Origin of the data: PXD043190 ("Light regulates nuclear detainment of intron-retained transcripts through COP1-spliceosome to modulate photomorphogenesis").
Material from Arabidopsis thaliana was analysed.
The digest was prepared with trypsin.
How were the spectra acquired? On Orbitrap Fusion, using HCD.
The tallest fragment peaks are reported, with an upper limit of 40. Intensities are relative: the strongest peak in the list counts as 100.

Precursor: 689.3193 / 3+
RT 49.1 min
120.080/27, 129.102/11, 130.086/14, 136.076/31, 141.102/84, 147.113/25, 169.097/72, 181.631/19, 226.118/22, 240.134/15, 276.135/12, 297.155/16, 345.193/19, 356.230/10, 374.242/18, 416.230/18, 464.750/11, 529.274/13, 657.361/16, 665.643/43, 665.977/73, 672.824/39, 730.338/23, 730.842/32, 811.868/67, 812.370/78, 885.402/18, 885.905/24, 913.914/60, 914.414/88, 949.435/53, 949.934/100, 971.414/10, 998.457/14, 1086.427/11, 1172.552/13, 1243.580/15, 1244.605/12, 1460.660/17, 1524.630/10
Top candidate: APAGFYDTADEDRPADQVK - 0.99
Modifications: none
Elemental formula: C89H132N24O33
Calculated mass: 2064.9389 Da
Error: -1.4 ppm
Share of listed intensity explained: 90%
Bonds covered: 14 of 18
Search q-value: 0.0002
Observed mass: 2064.936 Da
Annotation:
y1 +K	147.113
y3 +QV	374.242
y6 +PAD	657.361
y8++ +DR	464.750
y9++ +E	529.274
y10 +D	1172.552
y11 +A	1243.580
y12++ +T	672.824
y13++ +D	730.338
y14++ +Y	811.868
y15++ +F	885.402
y16++ +G	913.914
y17++ +A	949.435
y18+++ +P	665.643
b2 +AP	169.097
b3 +A	240.134
b4 +G	297.155
y1-H2O	129.102
y1-NH3	130.086
y3-H2O	356.230
a2	141.102
PAG internal	226.118
AGF internal	276.135
immonium F	120.080
immonium Y	136.076
y18+++ isotope	665.977
y13++ isotope	730.842
y14++ isotope	812.370
y15++ isotope	885.905
y16++ isotope	914.414
y17++ isotope	949.934